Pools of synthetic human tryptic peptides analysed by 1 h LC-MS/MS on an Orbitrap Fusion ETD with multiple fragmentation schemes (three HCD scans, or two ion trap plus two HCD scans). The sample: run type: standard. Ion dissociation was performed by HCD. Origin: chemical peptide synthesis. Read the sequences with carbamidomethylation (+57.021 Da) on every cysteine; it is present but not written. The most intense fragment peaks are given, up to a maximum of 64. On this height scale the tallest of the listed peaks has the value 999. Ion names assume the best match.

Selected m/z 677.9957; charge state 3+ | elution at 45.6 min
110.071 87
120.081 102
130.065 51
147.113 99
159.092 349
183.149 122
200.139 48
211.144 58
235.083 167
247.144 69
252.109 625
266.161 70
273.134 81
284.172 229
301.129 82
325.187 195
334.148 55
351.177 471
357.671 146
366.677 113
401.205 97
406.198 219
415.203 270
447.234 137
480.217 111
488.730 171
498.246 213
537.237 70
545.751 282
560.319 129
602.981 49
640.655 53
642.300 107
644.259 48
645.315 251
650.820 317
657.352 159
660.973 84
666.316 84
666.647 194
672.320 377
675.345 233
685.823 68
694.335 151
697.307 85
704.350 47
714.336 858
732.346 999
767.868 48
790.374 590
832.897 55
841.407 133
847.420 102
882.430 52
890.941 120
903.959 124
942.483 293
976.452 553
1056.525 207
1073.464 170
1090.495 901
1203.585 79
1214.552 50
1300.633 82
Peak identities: y(1) +K at 147.113; y(2) +H at 284.172; y(3) +Y at 447.234; y(4) +L at 560.319; y(5) +D at 675.345; y(6) +D at 790.374; y(7) +W at 976.452; y(7)^2 at 488.730; y(8) +N at 1090.495; y(8)^2 at 545.751; y(9) +I at 1203.585; y(10) +P at 1300.633; y(10)^2 at 650.820; y(11)^2 +S at 694.335; y(12)^2 +F at 767.868; y(13)^2 +F at 841.407; y(14)^2 +V at 890.941; b(2) +NH at 252.109; b(3) +V at 351.177; b(4) +F at 498.246; b(5) +F at 645.315; b(6) +S at 732.346; b(6)^2 at 366.677; b(7)^2 +P at 415.203; b(8) +I at 942.483; b(9) +N at 1056.525; y(2)-18 at 266.161; y(7)-17^2 at 480.217; y(8)-17 at 1073.464; y(8)-17^2 at 537.237; y(10)-17^2 at 642.300; y(11)-17^2 at 685.823; y(13)-17^2 at 832.897; y(14)-17^2 at 882.430; b(2)-17 at 235.083; b(3)-17 at 334.148; b(6)-18 at 714.336; b(6)-18^2 at 357.671; b(7)-18^2 at 406.198; a(6) at 704.350; precursor-17^3 at 672.320; PI-28 internal at 183.149; PI internal at 211.144; VF internal at 247.144; NW-28 internal at 273.134; NW internal at 301.129; PIN internal at 325.187; imm H at 110.071; imm F at 120.081; imm W at 159.092
Proposed sequence: NHVFFSPINWDDLYHK (confidence 0.99)
Formula: C97H130N24O25 | Backbone bonds with an ion: 14 of 15 | Order not shown by the fragments: N1-H2